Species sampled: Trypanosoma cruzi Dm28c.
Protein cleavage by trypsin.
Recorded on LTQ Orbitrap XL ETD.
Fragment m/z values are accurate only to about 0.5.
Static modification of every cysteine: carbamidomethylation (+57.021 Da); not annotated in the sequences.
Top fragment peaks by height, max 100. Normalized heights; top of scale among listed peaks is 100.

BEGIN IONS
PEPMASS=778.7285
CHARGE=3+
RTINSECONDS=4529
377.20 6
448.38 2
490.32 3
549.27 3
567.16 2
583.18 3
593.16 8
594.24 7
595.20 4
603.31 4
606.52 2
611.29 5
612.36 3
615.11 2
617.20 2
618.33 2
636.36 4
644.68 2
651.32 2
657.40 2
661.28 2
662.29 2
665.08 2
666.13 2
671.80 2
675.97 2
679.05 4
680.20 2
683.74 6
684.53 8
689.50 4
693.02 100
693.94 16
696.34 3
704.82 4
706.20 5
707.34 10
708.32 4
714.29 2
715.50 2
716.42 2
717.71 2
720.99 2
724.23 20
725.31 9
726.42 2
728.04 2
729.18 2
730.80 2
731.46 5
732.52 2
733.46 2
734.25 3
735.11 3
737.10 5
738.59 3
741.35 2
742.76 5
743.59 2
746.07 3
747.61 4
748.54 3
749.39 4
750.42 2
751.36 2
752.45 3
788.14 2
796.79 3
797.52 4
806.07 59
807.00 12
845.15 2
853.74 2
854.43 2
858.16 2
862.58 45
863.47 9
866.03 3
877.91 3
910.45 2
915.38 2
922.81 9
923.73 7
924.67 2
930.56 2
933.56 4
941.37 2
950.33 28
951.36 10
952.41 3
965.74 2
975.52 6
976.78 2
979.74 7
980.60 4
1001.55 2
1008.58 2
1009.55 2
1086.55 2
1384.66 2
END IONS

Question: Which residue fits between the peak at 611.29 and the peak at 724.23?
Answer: A gap of 112.94 fits leucine or isoleucine (L/I), residue mass 113.08.

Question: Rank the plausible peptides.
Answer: EGFNYLPEPPSQIMQLITEK (99%)

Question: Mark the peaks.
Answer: y3 at 377.20; y4 at 490.32; y5 at 603.31; y6 at 731.46; y8 at 975.52; y12++ at 693.02; y14++ at 806.07; b5 at 611.29; b6 at 724.23; b8 at 950.33; b16++ at 922.81; b5-H2O at 593.16; b6-NH3 at 707.34; y15++ or y7 at 862.58; b6-NH3 isotope at 708.32; b6 isotope at 725.31; y6 isotope at 732.52; b8 isotope at 951.36

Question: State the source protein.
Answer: C2 domain-containing protein (TCDM_06709, V5BG00), residues 334 to 353.

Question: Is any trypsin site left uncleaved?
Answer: The peptide contains none.

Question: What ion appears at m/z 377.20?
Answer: m/z 377.20 is identified as y3, representing the last 3 residues (TEK), charge 1+.

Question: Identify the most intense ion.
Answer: The ion at m/z 693.02 is y12++, corresponding to the last 12 residues (PPSQIMQLITEK), charge 2+.